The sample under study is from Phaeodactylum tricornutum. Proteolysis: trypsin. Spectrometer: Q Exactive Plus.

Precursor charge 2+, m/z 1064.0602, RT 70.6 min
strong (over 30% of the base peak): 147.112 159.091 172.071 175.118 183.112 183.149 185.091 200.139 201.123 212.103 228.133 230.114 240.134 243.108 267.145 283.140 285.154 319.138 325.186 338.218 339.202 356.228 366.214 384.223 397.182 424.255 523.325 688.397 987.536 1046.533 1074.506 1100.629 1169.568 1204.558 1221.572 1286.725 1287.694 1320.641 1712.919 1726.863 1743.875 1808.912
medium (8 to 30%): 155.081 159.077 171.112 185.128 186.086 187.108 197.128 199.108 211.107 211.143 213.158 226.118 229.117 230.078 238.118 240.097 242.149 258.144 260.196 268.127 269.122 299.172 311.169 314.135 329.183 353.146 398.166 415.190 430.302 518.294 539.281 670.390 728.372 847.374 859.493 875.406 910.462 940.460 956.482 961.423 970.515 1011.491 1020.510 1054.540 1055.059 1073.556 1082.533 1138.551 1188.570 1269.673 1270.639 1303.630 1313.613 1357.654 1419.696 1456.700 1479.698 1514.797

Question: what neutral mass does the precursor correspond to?
That works out to 2126.106 Da: (m/z − 1.00728) × 2.

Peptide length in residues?
Number of residues: 19.

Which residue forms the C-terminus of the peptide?
Residue: lysine (K).

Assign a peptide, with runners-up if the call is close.
QTANPTDIWIQAETQGLIK
Certainty: confident

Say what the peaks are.
y(1)	147.112
y(2)	260.196
y(4)	430.302
y(8)	859.493
y(9)	987.536
y(10)	1100.629
y(11)	1286.725
y(13)	1514.797
y(15)	1712.919
b(2)	230.114
b(4)	415.190
y(9)-NH3	970.515
y(11)-NH3	1269.673
b(2)-H2O	212.103
b(3)-H2O	283.140
b(4)-H2O	397.182
b(4)-NH3	398.166
p-H2O^2+	1055.059
internal QGL	299.172
internal PTD	314.135
immonium W	159.091
Probably co-isolated: GNFYGTGVLDVM(+15.99)DM(+15.99)SLVSTSAC(+57.02)YGLNSGLK, 3+, precursor 1063.49. Ions: b(2) 172.071, b(3) 319.138, y(5) 518.294, y(7) 688.397, y(9) 1011.491, y(10) 1082.533, y(14) 1456.700